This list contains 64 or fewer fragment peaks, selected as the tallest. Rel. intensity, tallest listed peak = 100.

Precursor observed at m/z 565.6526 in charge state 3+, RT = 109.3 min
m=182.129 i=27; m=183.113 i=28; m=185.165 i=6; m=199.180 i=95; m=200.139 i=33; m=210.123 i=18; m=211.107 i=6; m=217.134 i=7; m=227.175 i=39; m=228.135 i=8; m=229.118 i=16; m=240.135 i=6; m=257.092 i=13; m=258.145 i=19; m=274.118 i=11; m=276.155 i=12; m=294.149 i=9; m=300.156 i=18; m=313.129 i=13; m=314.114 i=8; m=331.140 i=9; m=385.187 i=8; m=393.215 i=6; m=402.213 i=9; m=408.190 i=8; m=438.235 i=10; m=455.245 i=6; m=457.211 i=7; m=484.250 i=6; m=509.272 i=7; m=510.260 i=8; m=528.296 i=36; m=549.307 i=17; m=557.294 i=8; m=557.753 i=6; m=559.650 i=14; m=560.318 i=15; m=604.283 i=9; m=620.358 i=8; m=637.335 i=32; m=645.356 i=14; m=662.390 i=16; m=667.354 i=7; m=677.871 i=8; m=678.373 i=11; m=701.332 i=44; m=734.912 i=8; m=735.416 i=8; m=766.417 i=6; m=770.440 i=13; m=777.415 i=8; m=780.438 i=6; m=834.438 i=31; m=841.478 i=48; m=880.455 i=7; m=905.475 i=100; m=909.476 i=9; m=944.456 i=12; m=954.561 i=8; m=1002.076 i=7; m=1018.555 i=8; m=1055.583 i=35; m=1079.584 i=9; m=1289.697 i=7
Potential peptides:
1) QVLDAIPGRNELIEK	90%
Mods: none
Theoretical neutral mass: 1693.9363 Da
Share of listed intensity explained: 26%
Bond coverage: 5 of 14
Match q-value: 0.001
Source protein: prolyl oligopeptidase (CT1301, Q8KCV9)
Location: 45-59
Protein's organism: Chlorobaculum tepidum
Observed mass: 1693.936 Da
Residues the ladder does not order: Q1-V2, A5-I6, P7-I13, E14-K15
Fragment annotation:
200.139  a2
210.123  b2-H2O
211.107  b2-NH3
228.135  b2
258.145  y2-H2O
276.155  y2
300.156  internal LDA
438.235  b4-H2O
509.272  b5-H2O
510.260  b5-NH3
528.296  y9^2
559.650  prec-H2O^3
620.358  y11^2
667.354  internal PGRNEL
677.871  y12^2
678.373  y12^2 13C
766.417  b14-NH3^2
777.415  b8-NH3
1055.583  y9
1289.697  b12-NH3
Another precursor seems to contribute: LLAGDIGM[+15.9949]VVK [z=2] - b2 227.175, y5 549.307, y6 662.390, y8 834.438, y9 905.475, y10 1018.555

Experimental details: Organism: Chlorobaculum tepidum TLS. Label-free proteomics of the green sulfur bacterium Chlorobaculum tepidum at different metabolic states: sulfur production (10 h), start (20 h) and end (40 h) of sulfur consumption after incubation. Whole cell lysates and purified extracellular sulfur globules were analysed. The proteins underwent trypsin digestion. Frag. method: HCD.